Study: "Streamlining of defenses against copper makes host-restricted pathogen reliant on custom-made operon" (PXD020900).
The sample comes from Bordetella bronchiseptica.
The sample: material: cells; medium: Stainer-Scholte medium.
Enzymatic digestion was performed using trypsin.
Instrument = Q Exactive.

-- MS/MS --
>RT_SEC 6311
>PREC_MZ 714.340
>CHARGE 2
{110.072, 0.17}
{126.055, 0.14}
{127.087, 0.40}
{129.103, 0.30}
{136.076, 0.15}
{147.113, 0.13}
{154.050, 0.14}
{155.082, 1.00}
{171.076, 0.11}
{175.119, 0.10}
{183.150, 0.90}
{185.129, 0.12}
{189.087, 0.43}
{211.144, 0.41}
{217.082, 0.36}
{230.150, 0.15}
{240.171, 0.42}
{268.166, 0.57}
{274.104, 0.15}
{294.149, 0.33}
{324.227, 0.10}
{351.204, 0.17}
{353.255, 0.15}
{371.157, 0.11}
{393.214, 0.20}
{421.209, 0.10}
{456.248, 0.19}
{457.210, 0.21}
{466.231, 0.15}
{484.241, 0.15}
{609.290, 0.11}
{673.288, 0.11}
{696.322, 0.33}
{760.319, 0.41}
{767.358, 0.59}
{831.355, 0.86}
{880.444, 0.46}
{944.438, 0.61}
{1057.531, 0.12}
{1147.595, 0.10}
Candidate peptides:
#1 SEGPIIASTDYM(ox)K (firm)
Modifications: oxidation on M12; Formula: C61H98N14O23S; Theoretical neutral mass: 1426.6650 Da; Backbone bonds with an ion: 10 of 12; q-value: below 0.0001; Protein: Pyruvate dehydrogenase E1 component (aceE, A0ABR4RFW5); Location: 807-819; Protein's organism: Bordetella bronchiseptica; Observed mass: 1426.665 Da
Assignments: y7+ 831.355; y8+ 944.438; y7-CH4SO+ 767.358; int(GPI) 268.166; y8-CH4SO+ 880.444; a2+ 189.087; y6+ 760.319; b2+ 217.082; y6-CH4SO+ 696.322; y2+ 294.149; y1-H2O+ 129.103; y3+ 457.210; y3-CH4SO+ 393.214; a5+ 456.248; b3+ 274.104; y2-CH4SO+ 230.150; b5+ 484.241; b5-H2O+ 466.231; Y immonium 136.076; y1+ 147.113; y9+ 1057.531; y5+ 673.288; y5-CH4SO+ 609.290; b4+ 371.157; y11-CH4SO+ 1147.595; int(PII) 324.227